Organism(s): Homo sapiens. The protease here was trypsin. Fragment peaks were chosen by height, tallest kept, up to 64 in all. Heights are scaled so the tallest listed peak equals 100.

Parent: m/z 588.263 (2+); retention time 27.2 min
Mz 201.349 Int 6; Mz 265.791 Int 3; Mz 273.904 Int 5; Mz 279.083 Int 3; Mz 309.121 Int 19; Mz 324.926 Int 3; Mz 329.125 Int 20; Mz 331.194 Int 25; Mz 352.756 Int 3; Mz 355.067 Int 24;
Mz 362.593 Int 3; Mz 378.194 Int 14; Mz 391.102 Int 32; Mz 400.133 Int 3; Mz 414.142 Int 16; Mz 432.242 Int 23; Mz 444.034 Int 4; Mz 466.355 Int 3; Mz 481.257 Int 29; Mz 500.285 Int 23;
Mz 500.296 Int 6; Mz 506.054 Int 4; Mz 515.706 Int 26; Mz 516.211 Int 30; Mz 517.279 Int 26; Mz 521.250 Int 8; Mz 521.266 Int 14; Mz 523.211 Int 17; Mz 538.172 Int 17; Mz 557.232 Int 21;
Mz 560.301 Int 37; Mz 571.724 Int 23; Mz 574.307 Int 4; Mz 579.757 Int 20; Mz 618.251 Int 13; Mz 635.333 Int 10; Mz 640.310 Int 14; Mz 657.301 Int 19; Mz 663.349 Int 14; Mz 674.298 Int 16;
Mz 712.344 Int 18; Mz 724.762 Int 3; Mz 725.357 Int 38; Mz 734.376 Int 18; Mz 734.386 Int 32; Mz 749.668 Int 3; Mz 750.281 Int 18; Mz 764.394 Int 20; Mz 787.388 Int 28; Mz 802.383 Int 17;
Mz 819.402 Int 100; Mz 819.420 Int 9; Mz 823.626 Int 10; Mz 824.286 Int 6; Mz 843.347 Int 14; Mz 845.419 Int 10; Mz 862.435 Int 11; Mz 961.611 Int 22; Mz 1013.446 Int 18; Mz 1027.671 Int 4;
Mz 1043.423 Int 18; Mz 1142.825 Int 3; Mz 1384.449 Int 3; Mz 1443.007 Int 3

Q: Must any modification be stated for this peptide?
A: The answer is yes: phosphorylation on Y1.

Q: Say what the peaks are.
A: 819.402 y8, 560.301 y5, 432.242 y4, 329.125 a2, 802.383 y8-NH3, 414.142 b3, 843.347 b7

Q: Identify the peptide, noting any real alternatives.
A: Y[Phospho]LGAMQVADK, almost certain, 99%
Apparently also in the isolation window: DVVQAYPEVR/2 at m/z 588.31, with 500.285 y4, 663.349 y5, 734.386 y6, 862.435 y7